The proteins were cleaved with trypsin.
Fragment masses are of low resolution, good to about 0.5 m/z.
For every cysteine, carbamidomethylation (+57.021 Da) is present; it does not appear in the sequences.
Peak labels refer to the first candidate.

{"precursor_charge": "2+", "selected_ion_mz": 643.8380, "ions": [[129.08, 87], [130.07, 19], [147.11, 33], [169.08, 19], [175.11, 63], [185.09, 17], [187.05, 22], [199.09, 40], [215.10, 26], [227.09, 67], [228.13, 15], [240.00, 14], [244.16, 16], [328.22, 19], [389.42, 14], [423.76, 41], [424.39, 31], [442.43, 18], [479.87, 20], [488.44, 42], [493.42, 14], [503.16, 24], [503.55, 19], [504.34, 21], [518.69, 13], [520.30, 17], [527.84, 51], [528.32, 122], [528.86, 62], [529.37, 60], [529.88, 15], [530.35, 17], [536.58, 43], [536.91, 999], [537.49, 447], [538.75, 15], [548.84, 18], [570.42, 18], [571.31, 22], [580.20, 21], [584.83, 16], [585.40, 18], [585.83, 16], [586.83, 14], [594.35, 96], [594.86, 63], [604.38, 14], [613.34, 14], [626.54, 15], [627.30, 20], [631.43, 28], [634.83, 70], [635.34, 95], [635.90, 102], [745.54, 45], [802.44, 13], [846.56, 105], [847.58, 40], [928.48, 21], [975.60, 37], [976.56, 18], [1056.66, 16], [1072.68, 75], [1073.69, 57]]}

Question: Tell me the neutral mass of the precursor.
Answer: 1285.661 Da. Working: subtract the proton mass 1.00728 from the m/z, then multiply by 2.

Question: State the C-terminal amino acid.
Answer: The residue is arginine (R).

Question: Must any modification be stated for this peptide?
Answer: No, nothing to report.

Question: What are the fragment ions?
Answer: y1 +R (175.11), y5 (631.43), y6 +N (745.54), y7 +T (846.56), y7++ (423.76), y8 +E (975.60), y8++ (488.44), y9 +P (1072.68), y9++ (536.91), y10++ +D (594.35), b2 +VD (215.10), y9-H2O++ (527.84), a2 (187.05), precursor-H2O++ (634.83), y7 iso1 (847.58), y8 iso1 (976.56), y9 iso1 (1073.69)

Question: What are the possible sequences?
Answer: VDPETNKNITR
Probability correct: 0.99
Other contenders: none

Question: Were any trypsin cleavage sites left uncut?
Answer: 1 in total, after K7.

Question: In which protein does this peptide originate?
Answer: Sciellin (SCEL, O95171), residues 376 to 386.